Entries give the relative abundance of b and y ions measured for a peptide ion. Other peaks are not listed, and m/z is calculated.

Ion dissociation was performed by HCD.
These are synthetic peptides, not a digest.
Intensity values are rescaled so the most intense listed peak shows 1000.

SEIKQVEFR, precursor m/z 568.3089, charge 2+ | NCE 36
1048.579 (6) <y8+> | 919.536 (280) <y7+> | 814.430 (8) <b7+> |
806.452 (780) <y6+> | 685.388 (10) <b6+> | 678.357 (1000) <y5+> |
586.320 (53) <b5+> | 550.298 (417) <y4+> | 460.272 (69) <y7++> |
458.261 (6) <b4+> | 451.230 (141) <y3+> | 403.730 (223) <y6++> |
330.166 (42) <b3+> | 322.187 (481) <y2+> | 217.082 (599) <b2+> |
175.119 (165) <y1+>

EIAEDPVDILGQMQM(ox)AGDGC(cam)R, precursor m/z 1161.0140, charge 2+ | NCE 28
1878.814 (21) <y17+> | 1763.787 (93) <y16+> | 1567.666 (195) <y14+> |
1539.736 (16) <b14+> | 1452.639 (143) <y13+> | 1411.677 (24) <b13+> |
1339.555 (650) <y12+> | 1280.637 (58) <b12+> | 1226.471 (1000) <y11+> |
1169.450 (135) <y10+> | 1095.557 (152) <b10+> | 1041.391 (404) <y9+> |
1039.951 (112) <y19++> | 1004.432 (23) <y18++> | 982.473 (369) <b9+> |
939.911 (82) <y17++> | 910.351 (271) <y8+> | 882.397 (572) <y16++> |
869.389 (178) <b8+> | 782.292 (184) <y7+> | 754.362 (149) <b7+> |
655.293 (22) <b6+> | 635.257 (254) <y6+> | 564.219 (305) <y5+> |
558.241 (261) <b5+> | 507.198 (77) <y4+> | 443.214 (75) <b4+> |
392.171 (270) <y3+> | 335.150 (21) <y2+> | 314.171 (64) <b3+> |
243.134 (113) <b2+> | 175.119 (88) <y1+>

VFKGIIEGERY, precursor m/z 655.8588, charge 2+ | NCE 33
1211.642 (30) <y10+> | 1064.573 (290) <y9+> | 936.479 (1000) <y8+> |
879.457 (161) <y7+> | 766.373 (490) <y6+> | 658.429 (21) <b6+> |
653.289 (235) <y5+> | 606.325 (126) <y10++> | 565.322 (8) <b10++> |
545.345 (58) <b5+> | 532.790 (564) <y9++> | 524.246 (207) <y4+> |
467.225 (10) <y3+> | 432.261 (121) <b4+> | 375.239 (26) <b3+> |
338.182 (53) <y2+> | 247.144 (63) <b2+> | 182.081 (108) <y1+>

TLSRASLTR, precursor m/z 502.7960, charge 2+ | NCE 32
830.473 (389) <b8+> | 790.453 (25) <y7+> | 729.425 (293) <b7+> |
616.341 (125) <b6+> | 547.320 (431) <y5+> | 529.309 (52) <b5+> |
476.283 (242) <y4+> | 458.272 (142) <b4+> | 452.272 (100) <y8++> |
415.740 (21) <b8++> | 395.730 (129) <y7++> | 389.251 (35) <y3+> |
352.214 (39) <y6++> | 302.171 (45) <b3+> | 276.167 (107) <y2+> |
215.139 (397) <b2+> | 175.119 (1000) <y1+>

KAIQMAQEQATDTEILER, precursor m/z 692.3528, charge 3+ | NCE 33
1175.590 (86) <y10+> | 1099.556 (47) <b10+> | 1047.532 (502) <y9+> |
1028.519 (132) <b9+> | 976.495 (735) <y8+> | 973.978 (54) <y17++> |
900.461 (302) <b8+> | 886.448 (52) <b16++> | 875.447 (639) <y7+> |
771.418 (473) <b7+> | 760.420 (723) <y6+> | 659.372 (379) <y5+> |
643.360 (456) <b6+> | 600.806 (56) <b11++> | 572.323 (366) <b5+> |
550.282 (102) <b10++> | 530.330 (559) <y4+> | 514.763 (48) <b9++> |
450.734 (206) <b8++> | 441.282 (261) <b4+> | 417.246 (442) <y3+> |
386.213 (57) <b7++> | 322.183 (96) <b6++> | 313.223 (264) <b3+> |
304.162 (239) <y2+> | 200.139 (117) <b2+> | 175.119 (1000) <y1+>

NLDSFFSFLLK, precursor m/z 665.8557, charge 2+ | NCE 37
1103.577 (476) <y9+> | 988.550 (298) <y8+> | 901.518 (193) <y7+> |
754.450 (581) <y6+> | 607.381 (540) <y5+> | 520.349 (375) <y4+> |
430.193 (36) <b4+> | 373.281 (573) <y3+> | 343.161 (265) <b3+> |
260.197 (704) <y2+> | 228.134 (1000) <b2+> | 147.113 (545) <y1+>